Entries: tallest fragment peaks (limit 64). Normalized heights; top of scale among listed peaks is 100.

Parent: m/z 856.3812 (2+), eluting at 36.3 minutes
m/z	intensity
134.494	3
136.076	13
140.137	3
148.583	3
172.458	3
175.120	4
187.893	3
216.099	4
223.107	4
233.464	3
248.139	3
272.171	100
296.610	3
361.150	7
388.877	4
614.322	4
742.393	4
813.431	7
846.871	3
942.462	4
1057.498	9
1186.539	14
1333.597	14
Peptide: YSQFES(fo)EAQNIDPR
ID confidence: 90%
Mods: formylation on S6; Theoretical neutral mass: 1710.7485 Da; Bond coverage: 9 of 13; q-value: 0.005; Protein: Oxaloacetate decarboxylase alpha subunit (lpg0466, Q5ZYA6); Organism: Legionella pneumophila; Measured neutral mass: 1710.748 Da; Stretches of unproven order: Y1-Q3, N10-D12
Fragment ions: 272.171: y2, 1186.539: y10, 1333.597: y11, 136.076: imm(Y), 1057.498: y9, 361.150: b3-H2O, 813.431: y7, 614.322: y5, 175.120: y1, 942.462: y8, 216.099: internal SQ, 742.393: y6, 223.107: a2

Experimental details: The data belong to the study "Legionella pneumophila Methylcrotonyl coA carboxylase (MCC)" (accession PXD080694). Species listed for the study: Legionella pneumophila subsp. pneumophila and Legionella pneumophila subsp. pneumophila str. Philadelphia 1. Conditions of this sample: strain: Philadelphia 1 (ATCC 33152); extract: StrepXT affinity purification, SDS-PAGE gel band. Digested with trypsin. Spectrometer: Orbitrap Exploris 240.